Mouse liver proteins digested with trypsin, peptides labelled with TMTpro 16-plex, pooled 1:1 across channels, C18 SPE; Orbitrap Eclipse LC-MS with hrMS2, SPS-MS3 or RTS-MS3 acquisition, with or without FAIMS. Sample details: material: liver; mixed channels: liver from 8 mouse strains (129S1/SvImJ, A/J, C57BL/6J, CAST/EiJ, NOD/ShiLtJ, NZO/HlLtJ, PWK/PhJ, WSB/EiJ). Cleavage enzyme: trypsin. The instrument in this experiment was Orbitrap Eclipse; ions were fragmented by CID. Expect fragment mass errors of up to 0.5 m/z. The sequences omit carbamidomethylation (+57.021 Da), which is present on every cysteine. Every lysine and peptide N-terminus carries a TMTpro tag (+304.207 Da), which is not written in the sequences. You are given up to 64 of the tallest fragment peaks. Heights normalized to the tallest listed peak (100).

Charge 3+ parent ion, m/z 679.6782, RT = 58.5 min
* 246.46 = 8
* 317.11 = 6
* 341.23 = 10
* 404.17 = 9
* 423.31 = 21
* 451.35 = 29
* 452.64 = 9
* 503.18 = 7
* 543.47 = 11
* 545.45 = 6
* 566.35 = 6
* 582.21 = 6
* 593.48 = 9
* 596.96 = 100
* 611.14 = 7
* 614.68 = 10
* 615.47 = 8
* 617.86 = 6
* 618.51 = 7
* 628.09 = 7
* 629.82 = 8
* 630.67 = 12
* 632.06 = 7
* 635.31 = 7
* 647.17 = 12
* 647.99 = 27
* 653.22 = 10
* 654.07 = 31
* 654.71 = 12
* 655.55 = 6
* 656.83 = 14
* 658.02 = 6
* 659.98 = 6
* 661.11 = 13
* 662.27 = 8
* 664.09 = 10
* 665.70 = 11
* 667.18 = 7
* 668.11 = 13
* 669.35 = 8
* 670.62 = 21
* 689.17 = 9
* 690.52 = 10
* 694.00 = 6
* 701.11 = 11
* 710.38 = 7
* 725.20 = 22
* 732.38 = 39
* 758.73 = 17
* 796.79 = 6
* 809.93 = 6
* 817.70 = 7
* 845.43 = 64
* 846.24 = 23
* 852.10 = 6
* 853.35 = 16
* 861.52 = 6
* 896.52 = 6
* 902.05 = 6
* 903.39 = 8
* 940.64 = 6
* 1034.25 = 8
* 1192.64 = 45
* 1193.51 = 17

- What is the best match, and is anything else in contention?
  - VAAEGLPDQYADGEAAR: very high

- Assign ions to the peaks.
  y3	317.11
y5	503.18
y7	689.17
y11	1192.64
y11^2	596.96
y12^2	653.22
b1	404.17
b5	732.38
b6	845.43
b9^2	593.48
b11^2	710.38
b15^2	896.52
b6 M+1	846.24
y11 M+1	1193.51

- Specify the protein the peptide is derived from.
  Glycine N-methyltransferase (Gnmt, Q9QXF8), residues 13 to 29; the same sequence is also encoded elsewhere (other genes: 1).